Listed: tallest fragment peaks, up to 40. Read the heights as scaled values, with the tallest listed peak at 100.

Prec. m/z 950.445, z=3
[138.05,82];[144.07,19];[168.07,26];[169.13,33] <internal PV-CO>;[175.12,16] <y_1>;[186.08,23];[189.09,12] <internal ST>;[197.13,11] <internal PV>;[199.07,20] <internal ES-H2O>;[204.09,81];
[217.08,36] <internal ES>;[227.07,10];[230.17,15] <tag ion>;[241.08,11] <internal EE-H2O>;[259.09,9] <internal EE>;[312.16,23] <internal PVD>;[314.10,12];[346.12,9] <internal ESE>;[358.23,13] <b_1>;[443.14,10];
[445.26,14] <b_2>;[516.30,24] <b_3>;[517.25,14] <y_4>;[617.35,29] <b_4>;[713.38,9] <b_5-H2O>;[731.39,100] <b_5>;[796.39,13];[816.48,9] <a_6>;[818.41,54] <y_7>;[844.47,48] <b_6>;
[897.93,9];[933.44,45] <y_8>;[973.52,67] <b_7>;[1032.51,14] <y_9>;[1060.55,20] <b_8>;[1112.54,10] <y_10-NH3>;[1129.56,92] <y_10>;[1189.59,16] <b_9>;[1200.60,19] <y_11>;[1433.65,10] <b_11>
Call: [TMT6plex]-QSATNLESEEDSEAPVDSTLNNNR
Certainty: 90%
Not ruled out: [TMT6plex]-QSATNLESEEDSEAPVDTSLNNNR - 5%
These differ by one swap of neighbours.
Modifications: a TMT 6/10/11-plex tag on the N-terminus
Calculated monoisotopic mass: 2848.3162 Da
Intensity explained: 74%
Source protein: Glutamine and serine-rich protein 1 (QSER1, Q2KHR3)

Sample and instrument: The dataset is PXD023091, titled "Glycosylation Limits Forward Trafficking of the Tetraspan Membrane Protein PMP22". In terms of species, the sample is from Homo sapiens. Conditions of this sample: strain: HEK293; material: cell lysate; treatment: anti-myc co-immunoprecipitation (PMP22 bait); extract: anti-myc immunoprecipitate; method: TMT 6-plex, MudPIT LC-MS/MS. Digestion protease: trypsin. Fragmentation mode: HCD.